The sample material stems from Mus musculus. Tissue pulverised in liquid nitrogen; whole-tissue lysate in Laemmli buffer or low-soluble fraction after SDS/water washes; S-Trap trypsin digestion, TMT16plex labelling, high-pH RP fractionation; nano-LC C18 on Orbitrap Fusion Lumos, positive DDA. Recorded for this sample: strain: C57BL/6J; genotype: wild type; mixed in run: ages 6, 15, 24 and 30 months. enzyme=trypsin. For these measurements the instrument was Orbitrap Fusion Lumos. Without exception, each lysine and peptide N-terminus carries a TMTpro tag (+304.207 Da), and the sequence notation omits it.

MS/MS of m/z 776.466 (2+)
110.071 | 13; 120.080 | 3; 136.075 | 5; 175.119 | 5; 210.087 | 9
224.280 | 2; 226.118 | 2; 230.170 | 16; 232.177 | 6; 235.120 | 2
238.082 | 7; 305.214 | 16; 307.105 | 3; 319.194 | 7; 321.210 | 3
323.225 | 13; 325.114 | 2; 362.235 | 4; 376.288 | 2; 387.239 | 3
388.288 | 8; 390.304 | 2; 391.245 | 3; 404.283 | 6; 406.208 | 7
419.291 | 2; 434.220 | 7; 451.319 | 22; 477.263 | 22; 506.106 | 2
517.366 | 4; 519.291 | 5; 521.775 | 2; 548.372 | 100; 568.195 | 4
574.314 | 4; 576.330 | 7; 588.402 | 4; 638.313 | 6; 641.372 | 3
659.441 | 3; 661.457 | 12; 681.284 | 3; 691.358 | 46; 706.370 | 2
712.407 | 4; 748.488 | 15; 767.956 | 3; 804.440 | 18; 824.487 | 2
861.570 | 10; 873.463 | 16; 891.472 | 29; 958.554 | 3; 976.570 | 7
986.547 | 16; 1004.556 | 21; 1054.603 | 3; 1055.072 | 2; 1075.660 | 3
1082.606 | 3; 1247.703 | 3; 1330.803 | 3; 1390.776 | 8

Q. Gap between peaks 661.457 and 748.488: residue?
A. With a residue mass of 87.032, serine (S) matches the gap of 87.031.

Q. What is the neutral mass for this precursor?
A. That works out to 1550.917 Da: (m/z − 1.00728) × 2.

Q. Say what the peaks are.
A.
451.319,y1
548.372,y2
661.457,y3
748.488,y4
861.570,y5
1075.660,y7
362.235,b1
477.263,b2
576.330,b3
691.358,b4
804.440,b5
891.472,b6
1004.556,b7
873.463,b6-H2O
986.547,b7-H2O
767.956,precursor-NH3 2+
305.214,whole tag

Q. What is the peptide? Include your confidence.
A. GDVDISLPK
P(correct): 99%

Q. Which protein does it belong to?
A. AHNAK nucleoprotein (Ahnak, E9Q616), residues 2453 to 2461.